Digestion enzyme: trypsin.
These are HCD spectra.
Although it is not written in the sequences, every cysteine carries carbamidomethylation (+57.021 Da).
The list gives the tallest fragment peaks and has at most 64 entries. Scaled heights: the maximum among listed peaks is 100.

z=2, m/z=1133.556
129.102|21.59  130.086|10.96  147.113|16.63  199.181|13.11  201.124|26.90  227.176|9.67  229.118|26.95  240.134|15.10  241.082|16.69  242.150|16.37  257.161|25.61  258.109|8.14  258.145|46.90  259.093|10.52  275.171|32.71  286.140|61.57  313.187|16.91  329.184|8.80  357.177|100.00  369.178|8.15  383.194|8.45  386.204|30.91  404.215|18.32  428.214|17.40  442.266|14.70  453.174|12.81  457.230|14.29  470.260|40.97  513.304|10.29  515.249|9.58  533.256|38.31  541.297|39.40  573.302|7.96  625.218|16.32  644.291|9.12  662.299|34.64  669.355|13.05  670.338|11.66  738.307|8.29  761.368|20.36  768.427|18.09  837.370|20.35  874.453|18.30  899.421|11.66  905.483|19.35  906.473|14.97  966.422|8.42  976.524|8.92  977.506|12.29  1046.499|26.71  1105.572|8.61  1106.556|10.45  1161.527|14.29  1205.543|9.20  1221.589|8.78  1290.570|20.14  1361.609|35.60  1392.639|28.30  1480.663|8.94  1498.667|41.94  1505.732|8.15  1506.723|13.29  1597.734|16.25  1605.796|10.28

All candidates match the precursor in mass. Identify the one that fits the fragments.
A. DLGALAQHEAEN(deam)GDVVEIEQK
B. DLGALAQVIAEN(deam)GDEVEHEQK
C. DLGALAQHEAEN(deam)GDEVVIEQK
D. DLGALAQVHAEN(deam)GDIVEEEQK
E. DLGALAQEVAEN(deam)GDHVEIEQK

It is D, DLGALAQVHAEN(deam)GDIVEEEQK. Totals of matched b and y ions: 10 for A, 12 for B, 10 for C, 25 for D and 10 for E.

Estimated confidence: high, 90%
Labelled peaks:
y1 147.113
y2 275.171
y3 404.215
y4 533.256
y5 662.299
y6 761.368
y7 874.453
y9 1046.499
y10 1161.527
y11 1290.570
y12 1361.609
y13 1498.667
y14 1597.734
b2 229.118
b3 286.140
b4 357.177
b5 470.260
b6 541.297
b7 669.355
b8 768.427
b9 905.483
b10 976.524
b11 1105.572
b14 1392.639
b15 1505.732
y1-18 129.102
y1-17 130.086
y2-18 257.161
y3-18 386.204
y4-18 515.249
y5-18 644.291
y13-18 1480.663
a2 201.124
a3 258.145
a4 329.184
a5 442.266
a6 513.304
internal-EE-18 241.082
internal-LGA 242.150
internal-EQ 258.109
internal-EE 259.093
internal-LAQ 313.187
internal-HAEN(deam) 453.174
internal-DIVE 457.230
b15 iso1 1506.723